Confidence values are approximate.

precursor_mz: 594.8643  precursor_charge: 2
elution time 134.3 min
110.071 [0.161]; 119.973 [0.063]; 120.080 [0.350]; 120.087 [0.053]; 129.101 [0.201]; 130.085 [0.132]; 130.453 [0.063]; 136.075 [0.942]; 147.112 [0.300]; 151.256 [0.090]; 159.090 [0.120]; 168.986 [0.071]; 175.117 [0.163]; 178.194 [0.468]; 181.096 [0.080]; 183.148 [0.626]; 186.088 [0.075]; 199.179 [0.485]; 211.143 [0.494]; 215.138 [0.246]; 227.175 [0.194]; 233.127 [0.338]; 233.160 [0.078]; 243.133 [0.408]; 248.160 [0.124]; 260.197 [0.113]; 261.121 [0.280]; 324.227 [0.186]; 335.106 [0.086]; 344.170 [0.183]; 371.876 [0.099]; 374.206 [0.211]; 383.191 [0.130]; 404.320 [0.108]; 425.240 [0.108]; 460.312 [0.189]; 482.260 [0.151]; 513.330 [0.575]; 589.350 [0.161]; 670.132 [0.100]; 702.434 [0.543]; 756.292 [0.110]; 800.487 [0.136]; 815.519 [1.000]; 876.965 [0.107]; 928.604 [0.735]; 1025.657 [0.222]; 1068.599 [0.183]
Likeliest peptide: YPLLLESIIK
Posterior probability: 0.99
Mods: none
Matched intensity: 71%
Protein: Rho guanine nucleotide exchange factor 11 (ARHGEF11, O15085)
Protein positions: 885-894
Neutral mass: 1187.714 Da
Order not fixed by the main ion series: S7-I8
Assigned peaks: 129.101 [y(1)-H2O] | 130.085 [y(1)-NH3] | 136.075 [immonium Y] | 147.112 [y(1)] | 183.148 [int(PL-CO)] | 199.179 [int(LL-CO)] | 211.143 [int(PL)] | 215.138 [int(LE-CO)] | 227.175 [int(LL)] | 233.127 [a(2)] | 243.133 [int(LE)] | 260.197 [y(2)] | 261.121 [b(2)] | 324.227 [int(PLL)] | 374.206 [b(3)] | 460.312 [y(4)] | 513.330 [y(9)^2+] | 589.350 [y(5)] | 702.434 [y(6)] | 815.519 [y(7)] | 928.604 [y(8)] | 1025.657 [y(9)]

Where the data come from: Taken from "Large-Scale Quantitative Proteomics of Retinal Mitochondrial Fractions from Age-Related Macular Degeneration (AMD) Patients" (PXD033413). Sample origin: Homo sapiens. Experimental condition: material: retinal pigment epithelium, organelle-enriched fraction; clinical group: no AMD (Minnesota Grading System stage 1). Proteolysis: trypsin. The mass spectrometer was Orbitrap Fusion Lumos.